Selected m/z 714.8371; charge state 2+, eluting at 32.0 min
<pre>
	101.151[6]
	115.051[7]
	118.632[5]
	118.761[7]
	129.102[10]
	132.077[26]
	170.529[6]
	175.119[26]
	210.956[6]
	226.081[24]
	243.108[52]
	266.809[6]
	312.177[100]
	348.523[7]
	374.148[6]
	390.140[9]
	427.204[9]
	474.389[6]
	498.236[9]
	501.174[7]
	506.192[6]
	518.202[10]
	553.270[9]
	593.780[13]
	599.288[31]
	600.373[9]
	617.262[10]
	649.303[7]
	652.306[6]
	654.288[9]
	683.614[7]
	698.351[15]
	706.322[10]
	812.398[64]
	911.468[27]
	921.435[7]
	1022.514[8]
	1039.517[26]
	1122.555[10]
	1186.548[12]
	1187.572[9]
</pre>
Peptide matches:
#1 NQM[+15.9949]QVNVTADHR [99%]
Modified residues: oxidation on M3
Precursor mass error: +1.5 ppm
Share of listed intensity explained: 75%
Cleavages seen: 10 of 11
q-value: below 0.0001
Order not shown by the fragments: N1-Q2
Labelled peaks:
175.119 → y1
226.081 → b2-NH3
243.108 → b2
312.177 → y2
390.140 → b3
427.204 → y3
498.236 → y4
501.174 → b4-NH3
518.202 → b4
553.270 → b5-CH4SO
593.780 → y10^2
599.288 → y5
617.262 → b5
649.303 → y11-NH3^2
698.351 → y6
706.322 → prec-NH3^2
812.398 → y7
911.468 → y8
1039.517 → y9
1122.555 → y10-CH4SO
1186.548 → y10

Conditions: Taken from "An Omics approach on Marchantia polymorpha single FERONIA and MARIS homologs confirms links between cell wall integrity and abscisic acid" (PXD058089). Source organism: Marchantia polymorpha. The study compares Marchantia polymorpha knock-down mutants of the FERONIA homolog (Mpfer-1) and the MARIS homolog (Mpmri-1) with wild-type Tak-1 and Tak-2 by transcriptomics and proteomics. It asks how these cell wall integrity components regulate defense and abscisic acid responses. Digestion: trypsin. Precursors were fragmented using HCD; instrument: Q Exactive Plus.